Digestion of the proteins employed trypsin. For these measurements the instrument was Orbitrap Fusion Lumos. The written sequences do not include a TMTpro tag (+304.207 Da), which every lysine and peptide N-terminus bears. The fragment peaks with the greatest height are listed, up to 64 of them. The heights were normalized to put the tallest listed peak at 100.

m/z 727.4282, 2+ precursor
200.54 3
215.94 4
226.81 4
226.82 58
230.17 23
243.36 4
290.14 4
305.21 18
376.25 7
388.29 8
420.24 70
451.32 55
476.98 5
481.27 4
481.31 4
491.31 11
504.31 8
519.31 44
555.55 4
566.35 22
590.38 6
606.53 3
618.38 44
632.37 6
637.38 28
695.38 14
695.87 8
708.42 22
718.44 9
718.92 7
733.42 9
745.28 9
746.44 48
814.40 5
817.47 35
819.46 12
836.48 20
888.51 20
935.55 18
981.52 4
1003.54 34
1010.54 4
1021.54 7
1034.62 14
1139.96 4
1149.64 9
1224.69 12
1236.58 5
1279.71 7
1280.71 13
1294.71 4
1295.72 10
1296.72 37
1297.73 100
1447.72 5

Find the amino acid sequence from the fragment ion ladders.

Charge 2+ and m/z 727.4282 put the neutral mass of the precursor at 1452.842 Da.

y ions: C-terminus first, starting mass water plus a proton (19.018):
y1 451.32: +432.30 = K(+304.21)
y2 566.35: +115.03 = D
y3 637.38: +71.03 = A
y4 708.42: +71.04 = A
y5 836.48: +128.06 = Q
y6 935.55: +99.07 = V
y7 1034.62: +99.07 = V
Delta (MH+ - last y): 419.23 = D with the terminal +304.21

Start at 1.007 (a proton) and follow the b series from the N-terminus:
b1 420.24: +419.23 = D with the terminal +304.21
b2 519.31: +99.07 = V
b3 618.38: +99.07 = V
b4 746.44: +128.06 = Q
b5 817.47: +71.03 = A
b6 888.51: +71.04 = A
b7 1003.54: +115.03 = D
Final b -> MH+ less water: 432.30 = K(+304.21)

Matched to DVVQAADK, 1452.843 Da calc.

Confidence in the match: very strong
Peak identities:
m/z 420.24: b1+
m/z 451.32: y1+
m/z 746.44: b4+
m/z 618.38: b3+
m/z 519.31: b2+
m/z 817.47: b5+
m/z 1003.54: b7+
m/z 637.38: y3+
m/z 708.42: y4+
m/z 566.35: y2+
m/z 888.51: b6+
m/z 836.48: y5+
m/z 935.55: y6+
m/z 305.21: tag ion
m/z 1034.62: y7+
m/z 819.46: y5-NH3+
m/z 491.31: a2+
m/z 718.92: prec-NH3++
m/z 590.38: a3+